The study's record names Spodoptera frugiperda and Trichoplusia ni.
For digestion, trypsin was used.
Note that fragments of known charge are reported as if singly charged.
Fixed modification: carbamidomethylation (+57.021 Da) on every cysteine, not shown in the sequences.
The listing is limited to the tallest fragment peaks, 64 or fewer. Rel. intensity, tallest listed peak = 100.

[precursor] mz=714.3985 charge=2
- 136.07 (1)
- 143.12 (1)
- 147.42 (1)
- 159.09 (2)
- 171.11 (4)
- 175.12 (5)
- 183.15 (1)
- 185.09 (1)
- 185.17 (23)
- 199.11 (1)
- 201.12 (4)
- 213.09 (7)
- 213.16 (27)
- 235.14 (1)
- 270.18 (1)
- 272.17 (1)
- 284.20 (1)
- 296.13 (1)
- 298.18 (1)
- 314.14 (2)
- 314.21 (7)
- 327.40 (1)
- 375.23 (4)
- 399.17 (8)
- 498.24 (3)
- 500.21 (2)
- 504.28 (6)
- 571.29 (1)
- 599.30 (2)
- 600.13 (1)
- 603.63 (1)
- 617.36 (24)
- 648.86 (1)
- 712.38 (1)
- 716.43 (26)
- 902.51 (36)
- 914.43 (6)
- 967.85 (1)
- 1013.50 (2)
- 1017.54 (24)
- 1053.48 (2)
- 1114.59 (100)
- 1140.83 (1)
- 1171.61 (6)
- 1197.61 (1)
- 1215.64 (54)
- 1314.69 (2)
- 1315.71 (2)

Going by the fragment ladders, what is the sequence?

The precursor sits at m/z 714.3985 with charge 2+, so the neutral mass is 1426.782 Da.

y ladder, read from the C-terminal end, beginning with water plus a proton (19.018):
y1 175.12: +156.10 = R
y3 375.23: +200.11 = a gap, perhaps L/I + S, or T + V
y4 504.28: +129.05 = E
y5 617.36: +113.08 = L/I
y6 716.43: +99.07 = V
y7 902.51: +186.08 = W
y8 1017.54: +115.03 = D
y9 1114.59: +97.05 = P
y10 1215.64: +101.05 = T
Step from the last y ion to MH+: 212.15 = a gap, perhaps L/I + V

b ions: N-terminus first, starting mass one proton (1.007):
b2 213.16: +212.15 = a gap, perhaps L/I + V
b3 314.21: +101.05 = T

Combined: [212.15 Da]TPDWVLE[200.11 Da]R. These steps give only the mass of each gap. Each L may be isoleucine.

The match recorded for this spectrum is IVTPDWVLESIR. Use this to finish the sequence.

IV accounts for the 212.15 gap (calc. 212.152).
SI accounts for the 200.11 gap (calc. 200.116).
Whole peptide: calculated 1426.782 Da, measured 1426.782.

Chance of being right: 99%
Peaks accounted for: 175.12 (y1); 375.23 (y3); 504.28 (y4); 617.36 (y5); 716.43 (y6); 902.51 (y7); 1017.54 (y8); 1114.59 (y9); 1215.64 (y10); 213.16 (b2); 314.21 (b3); 648.86 (y11-H2O++); 185.17 (a2); 171.11 (internal TP-CO); 185.09 (internal PD-CO); 199.11 (internal TP); 201.12 (internal VT); 213.09 (internal PD); 296.13 (internal TPD-H2O); 298.18 (internal VTP); 314.14 (internal TPD); 399.17 (internal PDW); 498.24 (internal PDWV); 500.21 (internal TPDW); 159.09 (immonium W)